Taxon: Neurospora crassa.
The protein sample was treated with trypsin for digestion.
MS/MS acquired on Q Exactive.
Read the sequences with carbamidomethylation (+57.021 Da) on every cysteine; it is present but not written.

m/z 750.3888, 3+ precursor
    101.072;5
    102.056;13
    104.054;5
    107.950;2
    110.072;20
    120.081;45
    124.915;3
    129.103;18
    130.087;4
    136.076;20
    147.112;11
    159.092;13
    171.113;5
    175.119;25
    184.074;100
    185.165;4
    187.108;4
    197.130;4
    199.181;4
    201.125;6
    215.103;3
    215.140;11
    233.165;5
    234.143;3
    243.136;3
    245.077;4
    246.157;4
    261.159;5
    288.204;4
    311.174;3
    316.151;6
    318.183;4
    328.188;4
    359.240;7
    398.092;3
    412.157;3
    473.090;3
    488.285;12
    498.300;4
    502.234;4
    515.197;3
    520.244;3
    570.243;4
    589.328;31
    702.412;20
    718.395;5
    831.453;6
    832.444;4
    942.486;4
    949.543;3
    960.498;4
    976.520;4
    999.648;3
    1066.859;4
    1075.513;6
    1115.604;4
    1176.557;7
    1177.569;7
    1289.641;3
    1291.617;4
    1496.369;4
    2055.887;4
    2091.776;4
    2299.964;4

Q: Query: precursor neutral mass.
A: The neutral mass is 2248.145 Da, from (m/z − 1.00728) × 3.

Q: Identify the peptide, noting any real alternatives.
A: SDLFGLLDVLTDEELTELAR [0.99]

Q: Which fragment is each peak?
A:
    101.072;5 unknown
    102.056;13 immonium E
    104.054;5 unknown
    107.950;2 unknown
    110.072;20 unknown
    120.081;45 immonium F
    124.915;3 unknown
    129.103;18 unknown
    130.087;4 unknown
    136.076;20 unknown
    147.112;11 unknown
    159.092;13 unknown
    171.113;5 unknown
    175.119;25 y(1)+
    184.074;100 unknown
    185.165;4 unknown
    187.108;4 unknown
    197.130;4 unknown
    199.181;4 unknown
    201.125;6 unknown
    215.103;3 unknown
    215.140;11 unknown
    233.165;5 unknown
    234.143;3 unknown
    243.136;3 unknown
    245.077;4 unknown
    246.157;4 y(2)+
    261.159;5 unknown
    288.204;4 unknown
    311.174;3 unknown
    316.151;6 b(3)+
    318.183;4 unknown
    328.188;4 internal LDV
    359.240;7 y(3)+
    398.092;3 unknown
    412.157;3 unknown
    473.090;3 unknown
    488.285;12 y(4)+
    498.300;4 unknown
    502.234;4 b(5)-H2O+
    515.197;3 unknown
    520.244;3 b(5)+
    570.243;4 unknown
    589.328;31 y(5)+
    702.412;20 y(6)+
    718.395;5 unknown
    831.453;6 y(7)+
    832.444;4 unknown
    942.486;4 b(9)-H2O+
    949.543;3 unknown
    960.498;4 b(9)+
    976.520;4 unknown
    999.648;3 unknown
    1066.859;4 unknown
    1075.513;6 y(9)+
    1115.604;4 unknown
    1176.557;7 y(10)+
    1177.569;7 y(10)+ isotope
    1289.641;3 b(12)+
    1291.617;4 unknown
    1496.369;4 unknown
    2055.887;4 unknown
    2091.776;4 unknown
    2299.964;4 unknown

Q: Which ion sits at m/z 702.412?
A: The signal at m/z 702.412 corresponds to y(6)+, namely the last 6 residues (LTELAR), charge 1+.

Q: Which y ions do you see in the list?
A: y1, y2, y3, y4, y5, y6, y7, y9 and y10.

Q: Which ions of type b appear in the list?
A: b3, b5, b9 and b12.